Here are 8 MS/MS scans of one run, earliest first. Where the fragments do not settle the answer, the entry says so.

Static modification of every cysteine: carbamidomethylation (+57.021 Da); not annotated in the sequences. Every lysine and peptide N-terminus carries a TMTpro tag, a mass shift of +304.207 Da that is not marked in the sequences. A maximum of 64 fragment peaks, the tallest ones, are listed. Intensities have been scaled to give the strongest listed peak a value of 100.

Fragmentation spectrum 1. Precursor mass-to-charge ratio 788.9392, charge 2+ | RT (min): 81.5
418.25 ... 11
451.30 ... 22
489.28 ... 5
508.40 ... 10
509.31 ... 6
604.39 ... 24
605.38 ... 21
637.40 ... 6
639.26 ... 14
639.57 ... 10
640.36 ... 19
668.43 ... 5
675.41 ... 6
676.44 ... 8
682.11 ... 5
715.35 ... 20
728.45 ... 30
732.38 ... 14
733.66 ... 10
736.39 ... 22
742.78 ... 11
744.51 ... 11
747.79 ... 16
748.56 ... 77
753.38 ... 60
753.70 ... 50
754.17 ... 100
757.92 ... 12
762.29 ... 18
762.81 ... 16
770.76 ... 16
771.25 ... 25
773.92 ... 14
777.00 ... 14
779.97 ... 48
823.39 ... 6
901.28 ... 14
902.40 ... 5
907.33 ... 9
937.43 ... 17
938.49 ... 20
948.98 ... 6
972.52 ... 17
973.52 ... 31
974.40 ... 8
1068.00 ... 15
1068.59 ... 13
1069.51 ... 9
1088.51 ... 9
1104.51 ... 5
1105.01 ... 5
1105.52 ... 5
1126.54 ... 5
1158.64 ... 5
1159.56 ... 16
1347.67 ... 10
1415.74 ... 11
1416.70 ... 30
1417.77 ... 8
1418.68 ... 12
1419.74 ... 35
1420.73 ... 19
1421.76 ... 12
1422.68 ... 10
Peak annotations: 451.30 y1 +K, 508.40 y2 +G, 639.26 y3 +M, 972.52 y6 +AFD, 1158.64 y8 +AD, 418.25 b1 +L, 489.28 b2 +A, 604.39 b3 +D, 675.41 b4 +A, 937.43 b6 +FD, 1068.59 b7 +M, 736.39 y4-H2O
Candidates, best first:
- LADAFDMGK via the M+1 peak 99%
Bonds covered: 7 of 8
Protein's organism: Streptomyces formicae

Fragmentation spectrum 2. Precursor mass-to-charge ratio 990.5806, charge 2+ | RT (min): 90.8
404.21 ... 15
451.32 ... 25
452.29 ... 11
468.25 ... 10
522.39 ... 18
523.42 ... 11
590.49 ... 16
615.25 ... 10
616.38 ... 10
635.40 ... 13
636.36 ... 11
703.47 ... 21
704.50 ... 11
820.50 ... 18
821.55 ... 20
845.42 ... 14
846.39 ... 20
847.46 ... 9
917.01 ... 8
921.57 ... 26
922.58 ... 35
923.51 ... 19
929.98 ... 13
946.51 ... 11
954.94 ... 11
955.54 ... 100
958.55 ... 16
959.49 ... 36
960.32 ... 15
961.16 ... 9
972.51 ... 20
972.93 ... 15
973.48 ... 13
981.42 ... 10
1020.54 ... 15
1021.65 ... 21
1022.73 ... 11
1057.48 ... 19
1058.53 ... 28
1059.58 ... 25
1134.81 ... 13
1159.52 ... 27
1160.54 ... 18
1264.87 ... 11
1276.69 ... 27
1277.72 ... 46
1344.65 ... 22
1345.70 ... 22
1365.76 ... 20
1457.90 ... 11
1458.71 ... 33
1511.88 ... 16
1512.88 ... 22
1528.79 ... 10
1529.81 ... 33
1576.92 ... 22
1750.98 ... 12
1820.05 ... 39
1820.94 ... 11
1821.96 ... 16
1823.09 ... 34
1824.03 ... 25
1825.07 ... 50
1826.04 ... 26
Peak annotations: 451.32 y1 +K, 522.39 y2 +A, 635.40 y3 +I, 821.55 y5 +GQ(+0.98), 922.58 y6 +T, 1021.65 y7 +V, 1134.81 y8 +L, 1511.88 y11 +FTE, 468.25 b1 +Y, 615.25 b2 +F, 845.42 b4 +TE, 958.55 b5 +L, 1057.48 b6 +V, 1344.65 b9 +TGQ(+0.98), 1457.90 b10 +I, 1528.79 b11 +A, 981.42 p-H2O++, 923.51 y6 13C, 1022.73 y7 13C, 1345.70 b9 13C
Candidates, best first:
- YFTELVTGQ(+0.98)IAK via the M+1 peak 90%
Bonds covered: 9 of 11
Protein's organism: Streptomyces formicae

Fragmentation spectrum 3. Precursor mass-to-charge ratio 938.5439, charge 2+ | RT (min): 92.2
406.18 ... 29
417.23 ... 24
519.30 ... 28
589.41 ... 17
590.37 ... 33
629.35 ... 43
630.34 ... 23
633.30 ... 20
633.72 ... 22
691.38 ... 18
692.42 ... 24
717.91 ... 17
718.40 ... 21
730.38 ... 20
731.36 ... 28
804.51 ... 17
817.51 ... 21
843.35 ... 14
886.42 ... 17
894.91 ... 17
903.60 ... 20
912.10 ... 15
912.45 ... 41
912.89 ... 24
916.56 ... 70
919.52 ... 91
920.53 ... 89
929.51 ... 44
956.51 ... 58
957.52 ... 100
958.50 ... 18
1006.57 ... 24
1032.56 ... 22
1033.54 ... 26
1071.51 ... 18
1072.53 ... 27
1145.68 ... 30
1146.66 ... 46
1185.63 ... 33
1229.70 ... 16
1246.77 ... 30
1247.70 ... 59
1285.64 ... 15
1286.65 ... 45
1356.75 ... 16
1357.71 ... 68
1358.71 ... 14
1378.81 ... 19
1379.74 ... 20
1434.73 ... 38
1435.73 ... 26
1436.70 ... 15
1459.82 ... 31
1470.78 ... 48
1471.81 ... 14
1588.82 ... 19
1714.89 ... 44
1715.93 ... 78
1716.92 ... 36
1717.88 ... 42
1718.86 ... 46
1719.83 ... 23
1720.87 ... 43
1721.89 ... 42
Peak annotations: 417.23 y3 +EIR, 629.35 y5 +PD, 730.38 y6 +T, 843.35 y7 +L, 956.51 y8 +L, 1071.51 y9 +D, 1285.64 y11 +TL, 1356.75 y12 +A, 406.18 b1 +T, 519.30 b2 +I, 590.37 b3 +A, 691.38 b4 +T, 804.51 b5 +L, 919.52 b6 +D, 1032.56 b7 +L, 1145.68 b8 +L, 1246.77 b9 +T, 630.34 y5 13C
Candidates, best first:
- TIATLDLLTPDEIR via the M+1 peak 99%
Bonds covered: 10 of 13
Protein's organism: Streptomyces formicae

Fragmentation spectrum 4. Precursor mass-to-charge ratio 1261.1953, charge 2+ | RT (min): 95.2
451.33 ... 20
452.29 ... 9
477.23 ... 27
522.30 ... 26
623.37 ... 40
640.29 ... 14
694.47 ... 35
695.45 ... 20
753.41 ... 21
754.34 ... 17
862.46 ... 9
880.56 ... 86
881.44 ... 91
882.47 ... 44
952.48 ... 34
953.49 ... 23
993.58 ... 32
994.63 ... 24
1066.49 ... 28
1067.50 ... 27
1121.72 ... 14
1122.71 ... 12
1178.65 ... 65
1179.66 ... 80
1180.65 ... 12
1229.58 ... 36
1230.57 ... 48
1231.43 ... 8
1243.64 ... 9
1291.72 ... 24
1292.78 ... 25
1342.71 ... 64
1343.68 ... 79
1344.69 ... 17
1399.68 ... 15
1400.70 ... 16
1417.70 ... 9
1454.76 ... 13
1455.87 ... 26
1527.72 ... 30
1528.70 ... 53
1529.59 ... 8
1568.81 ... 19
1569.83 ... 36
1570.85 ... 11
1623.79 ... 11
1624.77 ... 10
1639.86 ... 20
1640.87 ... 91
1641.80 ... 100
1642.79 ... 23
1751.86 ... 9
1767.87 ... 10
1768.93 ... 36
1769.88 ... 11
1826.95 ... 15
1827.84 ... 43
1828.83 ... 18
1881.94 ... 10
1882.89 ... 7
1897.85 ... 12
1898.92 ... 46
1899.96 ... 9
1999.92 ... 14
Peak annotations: 451.33 y1 +K, 522.30 y2 +A, 623.37 y3 +T, 694.47 y4 +A, 880.56 y5 +W, 993.58 y6 +I, 1121.72 y7 +Q, 1178.65 y8 +G, 1291.72 y9 +L, 1454.76 y10 +Y, 1568.81 y11 +N, 1639.86 y12 +A, 1767.87 y13 +Q, 477.23 b2 +GD, 640.29 b3 +Y, 753.41 b4 +L, 881.44 b5 +Q, 952.48 b6 +A, 1066.49 b7 +N, 1229.58 b8 +Y, 1342.71 b9 +L, 1399.68 b10 +G, 1527.72 b11 +Q, 1640.87 b12 +I, 1826.95 b13 +W, 1897.85 b14 +A, 862.46 y5-H2O, 1623.79 b12-NH3, 695.45 y4 13C, 882.47 b5 13C, 953.49 b6 13C, 994.63 y6 13C, 1122.71 y7 13C, 1400.70 b10 13C, 1624.77 b12-NH3 13C, 1641.80 b12 13C
Candidates, best first:
- GDYLQANYLGQIWATAK via the M+1 peak 75%
- GDYLQAN(+0.98)YLGQIWATAK 15%
Either deamidation, or the instrument picked a heavier isotope.
Protein's organism: Streptomyces formicae

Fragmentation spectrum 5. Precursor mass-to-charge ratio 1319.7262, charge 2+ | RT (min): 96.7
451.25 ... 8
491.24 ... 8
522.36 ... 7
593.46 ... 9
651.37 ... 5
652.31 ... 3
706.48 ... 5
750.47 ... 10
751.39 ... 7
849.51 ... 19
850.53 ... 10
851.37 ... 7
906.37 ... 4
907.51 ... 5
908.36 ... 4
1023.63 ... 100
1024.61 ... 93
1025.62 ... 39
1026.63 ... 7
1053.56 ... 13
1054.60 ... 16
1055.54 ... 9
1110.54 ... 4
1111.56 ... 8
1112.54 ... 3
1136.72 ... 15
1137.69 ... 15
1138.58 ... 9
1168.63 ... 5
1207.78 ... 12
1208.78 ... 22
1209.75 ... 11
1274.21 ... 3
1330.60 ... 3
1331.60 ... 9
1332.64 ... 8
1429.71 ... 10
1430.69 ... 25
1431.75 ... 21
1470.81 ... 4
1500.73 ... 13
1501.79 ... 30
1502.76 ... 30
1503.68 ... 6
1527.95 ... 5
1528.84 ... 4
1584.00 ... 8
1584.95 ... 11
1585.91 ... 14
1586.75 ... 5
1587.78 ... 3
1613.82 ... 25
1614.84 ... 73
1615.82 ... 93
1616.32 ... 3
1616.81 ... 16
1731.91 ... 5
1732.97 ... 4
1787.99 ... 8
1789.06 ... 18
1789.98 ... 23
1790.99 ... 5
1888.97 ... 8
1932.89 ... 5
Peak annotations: 451.25 y1 +K, 522.36 y2 +A, 593.46 y3 +A, 706.48 y4 +L, 1023.63 y7 +PGY, 1136.72 y8 +L, 1207.78 y9 +A, 1584.00 y13, 1787.99 y15 +GF, 491.24 b2 +AD, 651.37 b3 +C, 750.47 b4 +V, 849.51 b5 +V, 906.37 b6 +G, 1053.56 b7 +F, 1110.54 b8 +G, 1330.60 b10 +GY, 1429.71 b11 +V, 1500.73 b12 +A, 1613.82 b13 +L, 1585.91 a13, 850.53 b5 13C
Candidates, best first:
- ADCVVGFGGYVALPGYLAAK via the M+2 peak 99%
Bonds covered: 15 of 19
Protein's organism: Streptomyces formicae

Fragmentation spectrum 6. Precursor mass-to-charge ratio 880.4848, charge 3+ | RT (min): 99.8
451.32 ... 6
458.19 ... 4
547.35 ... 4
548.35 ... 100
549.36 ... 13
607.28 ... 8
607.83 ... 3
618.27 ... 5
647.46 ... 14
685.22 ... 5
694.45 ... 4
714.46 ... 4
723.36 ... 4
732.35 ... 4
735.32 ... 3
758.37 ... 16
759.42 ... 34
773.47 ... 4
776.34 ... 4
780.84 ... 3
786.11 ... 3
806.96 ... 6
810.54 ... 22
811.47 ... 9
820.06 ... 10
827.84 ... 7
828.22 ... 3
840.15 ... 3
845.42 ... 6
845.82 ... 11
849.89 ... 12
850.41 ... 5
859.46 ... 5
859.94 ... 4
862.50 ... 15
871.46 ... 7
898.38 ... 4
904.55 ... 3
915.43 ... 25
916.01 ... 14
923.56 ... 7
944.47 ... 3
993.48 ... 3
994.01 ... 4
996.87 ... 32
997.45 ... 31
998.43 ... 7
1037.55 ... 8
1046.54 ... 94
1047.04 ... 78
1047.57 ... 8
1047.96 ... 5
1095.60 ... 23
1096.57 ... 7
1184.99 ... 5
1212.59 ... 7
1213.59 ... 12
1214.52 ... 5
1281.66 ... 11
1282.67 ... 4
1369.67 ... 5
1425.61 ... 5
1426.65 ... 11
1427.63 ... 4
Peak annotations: 451.32 y1 +K, 548.35 y2 +P, 647.46 y3 +V, 810.54 y4 +Y, 923.56 y5 +I, 607.83 y8++ +GSF, 723.36 b4, 1095.60 b8, 1281.66 b9 +W, 915.43 b15++, 996.87 b16++ +Y, 1046.54 b17++ +V, 849.89 b14-H2O++, 1037.55 b17-H2O++, 549.36 y2 13C, 811.47 y4 13C, 1096.57 b8 13C, 1282.67 b9 13C
Candidates, best first:
- FASLN(+0.98)SAVWSGGSFIYVPK 90%
Bonds covered: 9 of 18
Protein's organism: Streptomyces formicae

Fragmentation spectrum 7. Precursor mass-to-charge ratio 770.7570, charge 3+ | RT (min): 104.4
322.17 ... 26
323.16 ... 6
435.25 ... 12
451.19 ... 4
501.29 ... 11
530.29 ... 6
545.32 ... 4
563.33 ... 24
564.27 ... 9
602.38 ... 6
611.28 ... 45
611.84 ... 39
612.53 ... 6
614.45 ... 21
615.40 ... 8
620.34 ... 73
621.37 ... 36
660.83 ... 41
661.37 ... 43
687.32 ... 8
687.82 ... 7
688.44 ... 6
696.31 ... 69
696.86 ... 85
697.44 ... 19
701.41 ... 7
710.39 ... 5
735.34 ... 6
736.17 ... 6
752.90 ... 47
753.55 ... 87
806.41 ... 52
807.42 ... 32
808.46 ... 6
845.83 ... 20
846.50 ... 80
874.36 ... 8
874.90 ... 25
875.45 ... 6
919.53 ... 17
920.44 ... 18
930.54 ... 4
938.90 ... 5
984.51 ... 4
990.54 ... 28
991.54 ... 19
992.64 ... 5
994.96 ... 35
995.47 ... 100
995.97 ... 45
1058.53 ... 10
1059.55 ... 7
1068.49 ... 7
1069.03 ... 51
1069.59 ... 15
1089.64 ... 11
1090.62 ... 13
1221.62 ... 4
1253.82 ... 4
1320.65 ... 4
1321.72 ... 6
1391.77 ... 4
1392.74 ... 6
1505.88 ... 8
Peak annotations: 322.17 y2 +FR, 435.25 y3 +L, 563.33 y4 +Q, 620.34 y5 +G, 806.41 y6 +W, 919.53 y7 +L, 990.54 y8 +A, 1089.64 y9 +V, 501.29 b2 +PV, 614.45 b3 +I, 701.41 b4 +S, 930.54 b7 +GDG, 1058.53 b8 +Q, 1221.62 b9 +Y, 611.28 b9++, 1320.65 b10 +V, 660.83 b10++, 1391.77 b11 +A, 696.86 b11++, 752.90 b12++ +L, 845.83 b13++ +W, 874.90 b14++ +G, 995.47 b16++ +QL, 1069.03 b17++ +F, 710.39 y12-H2O++, 687.32 b11-H2O++, 564.27 y4 13C, 615.40 b3 13C, 621.37 y5 13C, 807.42 y6 13C, 991.54 y8 13C
Candidates, best first:
- PVISGDGQYVALWGQLFR 99%
Bonds covered: 14 of 17
Protein's organism: Streptomyces formicae

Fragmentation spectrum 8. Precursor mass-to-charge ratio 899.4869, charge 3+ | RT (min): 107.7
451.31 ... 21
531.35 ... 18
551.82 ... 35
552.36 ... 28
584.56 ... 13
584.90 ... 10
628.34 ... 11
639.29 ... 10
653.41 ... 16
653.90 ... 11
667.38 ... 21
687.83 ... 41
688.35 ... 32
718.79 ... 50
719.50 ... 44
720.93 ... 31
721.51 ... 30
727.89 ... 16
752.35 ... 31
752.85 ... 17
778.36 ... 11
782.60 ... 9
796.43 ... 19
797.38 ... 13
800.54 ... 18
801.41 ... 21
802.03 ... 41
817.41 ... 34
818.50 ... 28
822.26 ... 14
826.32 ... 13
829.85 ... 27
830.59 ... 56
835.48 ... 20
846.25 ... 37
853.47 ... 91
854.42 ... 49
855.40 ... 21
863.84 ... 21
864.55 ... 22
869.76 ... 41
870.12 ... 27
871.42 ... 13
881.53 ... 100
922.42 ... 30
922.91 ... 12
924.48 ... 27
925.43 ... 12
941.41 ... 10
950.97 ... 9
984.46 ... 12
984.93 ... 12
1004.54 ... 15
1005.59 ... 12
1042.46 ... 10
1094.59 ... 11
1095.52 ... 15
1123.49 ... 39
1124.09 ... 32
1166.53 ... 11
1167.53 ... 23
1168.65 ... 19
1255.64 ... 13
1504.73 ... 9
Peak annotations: 451.31 y1 +K, 552.36 y2 +T, 667.38 y3 +D, 796.43 y4 +E, 853.47 y5 +G, 924.48 y6 +A, 1094.59 y8 +GL, 721.51 y11++ +SLF, 846.25 y13++ +YS, 1004.54 b6, 1167.53 b7 +Y, 727.89 b10++ +SSL, 801.41 b11++ +F, 829.85 b12++ +G, 922.42 b14++ +LA, 950.97 b15++ +G, 1123.49 b18++ +EDT, 835.48 y5-H2O, 800.54 b5-H2O, 718.79 b10-H2O++, 854.42 y5 13C, 925.43 y6 13C, 1005.59 b6 13C, 1168.65 b7 13C
Candidates, best first:
- ATVEIWYSSLFGLAGEDTK via the M+1 peak 99%
Bonds covered: 12 of 18
Protein's organism: Streptomyces formicae

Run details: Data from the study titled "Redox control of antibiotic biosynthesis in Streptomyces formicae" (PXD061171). The sample was prepared from Streptomyces formicae. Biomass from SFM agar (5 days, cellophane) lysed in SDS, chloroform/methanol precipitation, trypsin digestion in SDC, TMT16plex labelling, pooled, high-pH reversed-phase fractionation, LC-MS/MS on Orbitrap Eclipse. Experimental condition: material: whole-cell biomass; medium: SFM agar; time: 5 days growth. Digestion of the proteins employed trypsin. Spectra from Orbitrap Eclipse, fragmentation method CID. MS2 resolution: low (0.5 m/z tolerance).